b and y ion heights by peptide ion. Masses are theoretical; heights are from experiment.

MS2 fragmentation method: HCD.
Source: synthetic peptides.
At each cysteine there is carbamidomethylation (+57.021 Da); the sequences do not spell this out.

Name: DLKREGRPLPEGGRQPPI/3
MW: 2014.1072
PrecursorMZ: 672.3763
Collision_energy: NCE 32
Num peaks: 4
326.207 100 y3
428.243 50 b7^2+
687.386 50 y13^2+
950.505 50 y9

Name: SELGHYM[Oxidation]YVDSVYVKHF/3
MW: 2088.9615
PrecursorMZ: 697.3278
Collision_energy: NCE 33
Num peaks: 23
166.086 21 y1
217.082 42 b2
303.145 100 y2
330.166 6 b3
347.190 10 y5^2+
417.676 17 b7^2+
431.240 31 y3
440.240 5 y7^2+
499.208 11 b8^2+
524.246 11 b5
530.309 17 y4
687.310 16 b6
693.372 44 y5
792.440 10 y6
834.345 44 b7
852.398 4 y13^2+
879.472 12 y7
937.451 5 y15^2+
994.499 29 y8
997.408 34 b8
1096.477 7 b9
1211.504 7 b10
1298.536 5 b11

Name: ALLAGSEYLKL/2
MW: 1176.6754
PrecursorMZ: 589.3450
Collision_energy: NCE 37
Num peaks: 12
132.102 2 y1
185.128 100 b2
260.197 43 y2
298.213 30 b3
369.250 2 b4
373.281 14 y3
536.344 9 y4
665.387 4 y5
752.419 5 y6
809.440 34 y7
880.477 48 y8
993.562 22 y9

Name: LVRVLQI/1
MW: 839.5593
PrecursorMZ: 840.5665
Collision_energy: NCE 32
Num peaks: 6
213.160 9 b2
369.261 18 b3
468.329 5 b4
581.413 11 b5
709.472 12 b6
727.482 100 y6

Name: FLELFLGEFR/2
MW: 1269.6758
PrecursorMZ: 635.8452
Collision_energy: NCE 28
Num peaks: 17
175.119 4 y1
261.160 75 b2
322.187 12 y2
384.706 2 y6^2+
390.202 67 b3
451.230 7 y3
503.286 21 b4
505.769 2 y8^2+
508.251 83 y4
562.311 2 y9^2+
621.336 69 y5
650.355 12 b5
763.439 4 b6
768.404 98 y6
881.488 60 y7
1010.531 100 y8
1123.615 6 y9

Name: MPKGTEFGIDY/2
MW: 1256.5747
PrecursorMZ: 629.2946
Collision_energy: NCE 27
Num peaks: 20
182.081 45 y1
229.101 2 b2
297.108 100 y2
357.195 5 b3
396.191 1 b7^2+
410.192 3 y3
414.217 2 b4
424.702 8 b8^2+
481.244 5 b9^2+
515.265 5 b5
538.758 39 b10^2+
563.774 8 y10^2+
614.282 4 y5
644.307 15 b6
791.376 21 b7
848.397 59 b8
961.481 72 b9
1029.489 4 y9
1076.508 32 b10
1126.542 13 y10

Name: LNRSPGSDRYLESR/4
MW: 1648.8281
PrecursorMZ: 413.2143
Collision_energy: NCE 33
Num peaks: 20
175.119 7 y1
192.621 2 b3^2+
236.137 2 b4^2+
262.151 17 y2
384.235 5 b3
391.194 7 y3
393.863 3 y10^3+
412.225 17 y6^2+
469.738 4 y7^2+
471.267 6 b4
474.908 10 y12^3+
492.254 1 b9^2+
504.278 6 y4
512.922 100 y13^3+
513.254 95 y8^2+
541.765 30 y9^2+
573.786 2 b10^2+
590.291 18 y10^2+
633.807 8 y11^2+
667.341 7 y5

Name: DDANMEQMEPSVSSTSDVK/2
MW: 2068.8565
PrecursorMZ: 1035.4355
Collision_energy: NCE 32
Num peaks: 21
147.113 10 y1
231.061 16 b2
246.181 5 y2
302.098 11 b3
416.141 18 b4
448.240 11 y4
547.182 9 b5
549.288 6 y5
636.320 11 y6
676.224 4 b6
723.352 34 y7
804.283 4 b7
822.420 6 y8
909.452 6 y9
935.323 4 b8
1006.505 100 y10
1135.548 30 y11
1266.588 23 y12
1394.647 14 y13
1523.689 14 y14
1654.730 4 y15

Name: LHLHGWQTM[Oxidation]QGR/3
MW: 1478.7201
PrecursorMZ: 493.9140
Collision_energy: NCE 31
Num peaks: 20
175.119 47 y1
232.140 15 y2
251.150 100 b2
279.661 4 b5^2+
304.645 6 y5^2+
360.199 34 y3
364.234 23 b3
372.701 25 b6^2+
436.730 36 b7^2+
487.254 6 b8^2+
507.234 36 y4
558.315 13 b5
558.754 19 y9^2+
608.282 89 y5
615.296 21 y10^2+
683.825 8 y11^2+
736.341 32 y6
744.394 28 b6
872.453 6 b7
979.441 21 y8

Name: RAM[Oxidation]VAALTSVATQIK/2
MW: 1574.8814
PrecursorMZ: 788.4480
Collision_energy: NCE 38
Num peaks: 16
147.113 100 y1
260.197 43 y2
365.207 22 b7^2+
388.255 6 y3
415.731 15 b8^2+
489.303 15 y4
545.286 12 b5
560.340 8 y5
616.324 50 b6
729.408 31 b7
830.455 15 b8
917.487 38 b9
1016.556 15 b10
1087.593 11 b11
1188.641 9 b12
1316.699 11 b13

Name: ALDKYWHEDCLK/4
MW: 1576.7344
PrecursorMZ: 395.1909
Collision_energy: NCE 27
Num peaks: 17
147.113 81 y1
185.128 24 b2
260.197 14 y2
401.182 51 y6^2+
420.228 21 y3
426.869 32 y9^3+
465.212 74 y10^3+
494.221 38 y7^2+
502.906 87 y11^3+
535.254 26 y4
575.753 82 y8^2+
639.800 45 y9^2+
664.297 62 y5
697.314 100 y10^2+
801.356 52 y6
987.435 22 y7
1150.499 14 y8

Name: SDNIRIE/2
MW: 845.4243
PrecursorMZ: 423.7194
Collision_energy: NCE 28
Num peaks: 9
148.060 14 y1
203.066 30 b2
261.145 8 y2
317.109 11 b3
417.246 41 y3
530.330 34 y4
586.294 11 b5
644.373 100 y5
759.400 26 y6

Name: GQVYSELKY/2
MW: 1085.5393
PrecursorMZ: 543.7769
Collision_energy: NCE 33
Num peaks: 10
182.081 7 y1
186.087 100 b2
285.156 15 b3
310.176 33 y2
401.703 1 y6^2+
423.260 13 y3
552.303 4 y4
639.335 18 y5
802.398 23 y6
901.467 15 y7

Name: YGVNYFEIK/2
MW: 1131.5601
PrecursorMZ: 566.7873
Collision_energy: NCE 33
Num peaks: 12
147.113 41 y1
221.092 100 b2
260.197 49 y2
320.160 10 b3
389.239 25 y3
434.203 13 b4
536.308 50 y4
597.267 3 b5
699.371 44 y5
813.414 93 y6
912.483 28 y7
969.504 83 y8